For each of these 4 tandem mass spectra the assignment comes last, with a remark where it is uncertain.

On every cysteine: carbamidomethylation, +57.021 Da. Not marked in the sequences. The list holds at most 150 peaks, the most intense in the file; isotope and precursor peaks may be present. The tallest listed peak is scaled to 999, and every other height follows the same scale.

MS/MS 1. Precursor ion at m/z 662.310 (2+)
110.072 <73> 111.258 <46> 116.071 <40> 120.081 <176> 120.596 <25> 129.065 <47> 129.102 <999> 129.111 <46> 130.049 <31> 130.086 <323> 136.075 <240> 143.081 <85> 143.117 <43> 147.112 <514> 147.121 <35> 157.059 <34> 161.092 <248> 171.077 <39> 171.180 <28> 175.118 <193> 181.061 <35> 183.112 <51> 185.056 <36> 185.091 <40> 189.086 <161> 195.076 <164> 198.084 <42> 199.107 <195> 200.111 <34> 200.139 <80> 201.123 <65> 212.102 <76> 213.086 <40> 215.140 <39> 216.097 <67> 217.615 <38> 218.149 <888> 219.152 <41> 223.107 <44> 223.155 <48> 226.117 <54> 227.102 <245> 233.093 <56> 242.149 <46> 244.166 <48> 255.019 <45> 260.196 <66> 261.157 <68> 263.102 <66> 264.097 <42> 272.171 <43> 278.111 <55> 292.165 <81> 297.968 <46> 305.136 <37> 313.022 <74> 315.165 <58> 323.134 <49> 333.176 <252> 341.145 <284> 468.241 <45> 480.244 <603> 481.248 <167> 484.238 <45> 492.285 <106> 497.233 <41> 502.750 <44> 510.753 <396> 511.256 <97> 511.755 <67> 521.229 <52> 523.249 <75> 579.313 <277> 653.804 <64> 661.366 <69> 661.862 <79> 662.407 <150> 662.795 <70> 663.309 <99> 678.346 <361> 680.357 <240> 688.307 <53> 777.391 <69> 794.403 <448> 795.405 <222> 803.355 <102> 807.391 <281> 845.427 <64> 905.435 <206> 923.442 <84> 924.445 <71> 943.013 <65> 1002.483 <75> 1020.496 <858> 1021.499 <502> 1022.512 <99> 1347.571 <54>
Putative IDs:
- TSNPENTVFDAK at M+1 (0.55)
- TSN(deam)PENTVFDAK (0.30)
Peak identities under the best match:
120.081 → F immonium
129.102 → y1-H2O
130.086 → y1-NH3
147.112 → y1
161.092 → a2
171.077 → b2-H2O
189.086 → b2
199.107 → int(PE-CO)
200.111 → int(PE-CO) iso1
200.139 → y2-H2O
201.123 → y2-NH3
212.102 → int(NP)
216.097 → int(NT)
218.149 → y2
219.152 → y2 iso1
227.102 → int(PE)
263.102 → int(FD)
315.165 → y3-H2O
323.134 → int(NPE-H2O)
333.176 → y3
341.145 → int(NPE)
480.244 → y4
481.248 → y4 iso1
510.753 → y9++
511.256 → y9++ iso1
511.755 → y9++ iso2
579.313 → y5
680.357 → y6
794.403 → y7
795.405 → y7 iso1
905.435 → y8-H2O
923.442 → y8
924.445 → y8 iso1
1002.483 → y9-H2O
1020.496 → y9
1021.499 → y9 iso1

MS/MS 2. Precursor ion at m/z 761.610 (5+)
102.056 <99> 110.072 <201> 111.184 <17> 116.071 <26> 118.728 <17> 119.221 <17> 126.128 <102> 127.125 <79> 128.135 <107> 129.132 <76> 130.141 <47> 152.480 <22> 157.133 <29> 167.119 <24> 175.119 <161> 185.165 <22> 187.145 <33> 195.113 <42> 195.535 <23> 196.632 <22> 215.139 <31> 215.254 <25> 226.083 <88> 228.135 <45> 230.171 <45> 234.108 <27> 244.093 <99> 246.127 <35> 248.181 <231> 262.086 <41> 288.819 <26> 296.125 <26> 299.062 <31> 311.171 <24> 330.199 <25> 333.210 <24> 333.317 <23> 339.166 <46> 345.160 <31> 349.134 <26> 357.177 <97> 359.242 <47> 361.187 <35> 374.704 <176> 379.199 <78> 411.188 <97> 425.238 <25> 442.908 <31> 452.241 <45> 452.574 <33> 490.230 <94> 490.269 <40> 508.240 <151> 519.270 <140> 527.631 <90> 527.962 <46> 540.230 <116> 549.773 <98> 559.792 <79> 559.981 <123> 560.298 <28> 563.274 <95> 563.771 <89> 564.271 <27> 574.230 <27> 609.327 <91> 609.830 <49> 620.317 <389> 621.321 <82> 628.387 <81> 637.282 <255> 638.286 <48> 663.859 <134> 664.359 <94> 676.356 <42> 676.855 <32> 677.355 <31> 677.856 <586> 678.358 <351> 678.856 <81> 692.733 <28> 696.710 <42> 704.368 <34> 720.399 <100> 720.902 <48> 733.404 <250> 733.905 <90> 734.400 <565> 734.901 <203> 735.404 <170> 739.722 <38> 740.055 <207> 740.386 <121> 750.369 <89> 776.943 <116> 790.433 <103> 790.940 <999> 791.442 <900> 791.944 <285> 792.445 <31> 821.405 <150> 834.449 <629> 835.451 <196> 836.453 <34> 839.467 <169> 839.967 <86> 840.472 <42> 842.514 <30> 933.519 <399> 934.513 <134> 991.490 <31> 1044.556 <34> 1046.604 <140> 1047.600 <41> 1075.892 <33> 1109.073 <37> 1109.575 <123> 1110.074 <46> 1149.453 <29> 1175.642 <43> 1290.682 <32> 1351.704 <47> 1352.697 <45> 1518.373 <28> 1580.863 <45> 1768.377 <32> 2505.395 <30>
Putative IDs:
- TKSGNTFRPEVHLLPPPSEELALNELVTLTCLAR at M+1 (0.55)
- TKSGNTFRPEVHLLPPPSEELALN(deam)ELVTLTCLAR (0.35)
Peak identities under the best match:
102.056 → E immonium
110.072 → H immonium
167.119 → int(PP-CO)
175.119 → y1
187.145 → int(TL-CO)
195.113 → int(PP)
215.139 → int(TL)
226.083 → int(NE-H2O)
228.135 → int(LN)
244.093 → int(NE)
262.086 → int(TC)
345.160 → int(CLA)
357.177 → b4-NH3
359.242 → y3
379.199 → int(PPPS)
411.188 → int(PPSE)
452.241 → b12+++
452.574 → b12+++ iso1
519.270 → y4
527.631 → b14+++
527.962 → b14+++ iso1
559.792 → b10++
559.981 → b15+++
560.298 → b10++ iso1
609.327 → b11++
609.830 → b11++ iso1
620.317 → y5
621.321 → y5 iso1
677.856 → b12++
678.358 → b12++ iso1
678.856 → b12++ iso2
696.710 → b19+++
733.404 → y6
734.400 → b13++
734.901 → b13++ iso1
735.404 → b13++ iso2
739.722 → b20+++
740.055 → b20+++ iso1
740.386 → b20+++ iso2
790.940 → b14++
791.442 → b14++ iso1
791.944 → b14++ iso2
792.445 → b14++ iso3
834.449 → y7
835.451 → y7 iso1
836.453 → y7 iso2
839.467 → b15++
839.967 → b15++ iso1
840.472 → b15++ iso2
933.519 → y8
1044.556 → b19++
1046.604 → y9
1047.600 → y9 iso1
1109.073 → b20++
1109.575 → b20++ iso1
1110.074 → b20++ iso2
1175.642 → y10
1580.863 → b14

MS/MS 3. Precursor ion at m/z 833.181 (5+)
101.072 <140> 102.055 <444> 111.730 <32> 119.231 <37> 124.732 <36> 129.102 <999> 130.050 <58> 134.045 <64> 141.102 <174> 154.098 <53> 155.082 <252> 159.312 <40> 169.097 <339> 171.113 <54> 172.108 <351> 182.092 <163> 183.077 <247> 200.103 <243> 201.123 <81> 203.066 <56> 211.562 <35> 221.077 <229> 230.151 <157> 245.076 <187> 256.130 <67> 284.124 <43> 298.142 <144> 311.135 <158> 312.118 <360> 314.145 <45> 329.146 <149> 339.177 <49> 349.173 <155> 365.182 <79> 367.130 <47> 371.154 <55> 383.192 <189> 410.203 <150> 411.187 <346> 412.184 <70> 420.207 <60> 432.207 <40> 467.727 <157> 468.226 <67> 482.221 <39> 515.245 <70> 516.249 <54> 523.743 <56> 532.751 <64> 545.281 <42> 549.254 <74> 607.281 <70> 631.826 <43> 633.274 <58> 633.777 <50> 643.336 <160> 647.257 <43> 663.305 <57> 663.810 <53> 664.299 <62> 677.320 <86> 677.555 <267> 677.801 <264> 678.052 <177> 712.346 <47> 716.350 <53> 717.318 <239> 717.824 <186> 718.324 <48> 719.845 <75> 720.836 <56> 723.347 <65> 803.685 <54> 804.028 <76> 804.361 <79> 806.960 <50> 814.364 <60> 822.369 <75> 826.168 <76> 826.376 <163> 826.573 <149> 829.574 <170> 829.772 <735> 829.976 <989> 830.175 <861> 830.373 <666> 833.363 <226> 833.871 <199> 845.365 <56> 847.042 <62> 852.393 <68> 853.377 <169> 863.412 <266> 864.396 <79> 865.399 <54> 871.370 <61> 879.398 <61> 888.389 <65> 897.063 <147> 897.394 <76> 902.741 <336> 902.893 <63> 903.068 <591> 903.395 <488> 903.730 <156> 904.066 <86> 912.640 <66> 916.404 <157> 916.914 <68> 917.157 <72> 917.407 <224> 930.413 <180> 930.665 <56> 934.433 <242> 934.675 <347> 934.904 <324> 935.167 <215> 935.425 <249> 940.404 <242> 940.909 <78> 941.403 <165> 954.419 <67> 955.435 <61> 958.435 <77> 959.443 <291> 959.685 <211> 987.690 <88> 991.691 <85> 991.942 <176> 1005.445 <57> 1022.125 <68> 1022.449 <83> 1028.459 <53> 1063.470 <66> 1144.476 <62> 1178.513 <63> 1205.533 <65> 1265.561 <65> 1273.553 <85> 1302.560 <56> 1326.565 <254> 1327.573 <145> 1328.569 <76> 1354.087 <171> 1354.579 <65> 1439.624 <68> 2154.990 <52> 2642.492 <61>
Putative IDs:
- QAEVANQETKEDLPAENGETKTEESPASDEAGEKEAKSD (0.90)
Modified residues: none; Monoisotopic mass: 4160.8629 Da; Intensity explained: 55%; Bonds covered: 18 of 38
Peak identities:
101.072 → a1
102.055 → E immonium
134.045 → y1
172.108 → a2
182.092 → b2-H2O
183.077 → b2-NH3
200.103 → b2
203.066 → y2-H2O
221.077 → y2
256.130 → int(SPA)
298.142 → int(PAE)
311.135 → b3-H2O
312.118 → b3-NH3
314.145 → int(ANQ)
329.146 → b3
339.177 → y6++
349.173 → y3
371.154 → int(PASD)
410.203 → b4-H2O
411.187 → b4-NH3
412.184 → int(PAEN)
420.207 → y4
432.207 → y8++
467.727 → y9++
468.226 → y9++ iso1
482.221 → b5-NH3
523.743 → y10-NH3++
549.254 → y5
633.274 → y12++
633.777 → y12++ iso1
663.305 → b12-H2O++
663.810 → b12-H2O++ iso1
717.318 → y14++
717.824 → y14++ iso1
718.324 → y14++ iso2
719.845 → b13-H2O++
723.347 → b7-H2O
803.685 → y23+++
829.574 → prec-H2O^5
829.772 → prec-NH3^5
829.976 → prec-NH3^5 iso1
830.175 → prec-NH3^5 iso2
830.373 → prec-NH3^5 iso3
852.393 → b8-H2O
853.377 → b8-NH3
863.412 → y8
902.741 → y26+++
903.068 → y26+++ iso1
903.395 → y26+++ iso2
903.730 → y26+++ iso3
917.407 → y9-NH3
934.433 → y9
940.404 → y18++
940.909 → y18++ iso1
941.403 → y18++ iso2
954.419 → b9-NH3
1063.470 → y10
1178.513 → y11
1265.561 → y12
1326.565 → b12-NH3
1327.573 → b12-NH3 iso1
1328.569 → b12-NH3 iso2
2154.990 → b20

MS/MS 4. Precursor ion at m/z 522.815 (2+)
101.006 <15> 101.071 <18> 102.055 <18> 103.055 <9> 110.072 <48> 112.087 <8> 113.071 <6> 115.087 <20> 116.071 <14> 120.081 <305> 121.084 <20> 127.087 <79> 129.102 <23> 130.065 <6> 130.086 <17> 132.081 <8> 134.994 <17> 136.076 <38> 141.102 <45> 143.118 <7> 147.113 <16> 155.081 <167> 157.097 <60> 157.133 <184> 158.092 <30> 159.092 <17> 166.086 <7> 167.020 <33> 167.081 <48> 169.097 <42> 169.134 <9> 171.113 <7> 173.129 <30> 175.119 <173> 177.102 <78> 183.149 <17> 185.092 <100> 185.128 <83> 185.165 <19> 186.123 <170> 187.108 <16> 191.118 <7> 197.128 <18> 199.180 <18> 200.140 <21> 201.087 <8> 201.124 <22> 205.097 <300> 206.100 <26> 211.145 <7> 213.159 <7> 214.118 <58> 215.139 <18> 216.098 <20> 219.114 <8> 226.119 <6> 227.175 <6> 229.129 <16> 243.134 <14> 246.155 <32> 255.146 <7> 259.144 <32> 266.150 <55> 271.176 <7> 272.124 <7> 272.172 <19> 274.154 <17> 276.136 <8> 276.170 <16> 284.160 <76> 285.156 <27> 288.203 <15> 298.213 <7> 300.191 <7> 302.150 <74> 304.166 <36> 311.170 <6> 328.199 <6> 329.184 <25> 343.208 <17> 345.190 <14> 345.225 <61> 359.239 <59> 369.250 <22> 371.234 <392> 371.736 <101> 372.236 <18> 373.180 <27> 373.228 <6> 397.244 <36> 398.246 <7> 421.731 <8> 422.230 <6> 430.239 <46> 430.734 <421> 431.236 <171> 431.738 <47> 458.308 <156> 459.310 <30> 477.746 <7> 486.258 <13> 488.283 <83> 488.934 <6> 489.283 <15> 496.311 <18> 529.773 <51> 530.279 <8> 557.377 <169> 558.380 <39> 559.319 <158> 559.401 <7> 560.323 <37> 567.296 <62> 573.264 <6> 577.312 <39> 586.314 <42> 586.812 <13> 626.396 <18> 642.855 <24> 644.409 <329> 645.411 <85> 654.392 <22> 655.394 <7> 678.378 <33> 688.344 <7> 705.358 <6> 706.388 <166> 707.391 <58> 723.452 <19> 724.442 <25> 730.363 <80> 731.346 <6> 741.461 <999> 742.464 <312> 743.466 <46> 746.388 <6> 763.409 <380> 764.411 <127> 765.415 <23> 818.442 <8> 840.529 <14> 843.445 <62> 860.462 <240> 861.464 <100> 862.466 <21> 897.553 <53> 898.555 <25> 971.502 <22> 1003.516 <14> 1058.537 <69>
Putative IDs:
- FGVPSVIVAR (0.99)
Modified residues: none; Monoisotopic mass: 1043.6128 Da; Intensity explained: 50%; Bonds covered: 9 of 9
Peak identities:
112.087 → R-NH3 immonium
120.081 → F immonium
121.084 → F immonium iso1
129.102 → int(GV-CO)
143.118 → int(VA-CO)
157.097 → int(GV)
158.092 → y1-NH3
167.081 → int(PS-H2O)
169.097 → int(SV-H2O)
169.134 → int(VP-CO)
171.113 → int(VA)
175.119 → y1
177.102 → a2
185.092 → int(PS)
185.165 → int(VI-CO)
187.108 → int(SV)
197.128 → int(VP)
205.097 → b2
206.100 → b2 iso1
213.159 → int(VI)
229.129 → y2-NH3
246.155 → y2
266.150 → int(VPS-H2O)
276.170 → a3
284.160 → int(VPS)
300.191 → int(SVI)
304.166 → b3
328.199 → y3-NH3
345.225 → y3
371.234 → y7++
371.736 → y7++ iso1
372.236 → y7++ iso2
397.244 → int(PSVI)
398.246 → int(PSVI) iso1
458.308 → y4
459.310 → y4 iso1
496.311 → int(PSVIV)
557.377 → y5
558.380 → y5 iso1
626.396 → y6-H2O
644.409 → y6
645.411 → y6 iso1
723.452 → y7-H2O
741.461 → y7
742.464 → y7 iso1
743.466 → y7 iso2
840.529 → y8
897.553 → y9
898.555 → y9 iso1

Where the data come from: Origin (species): Homo sapiens. The fragments were produced by HCD.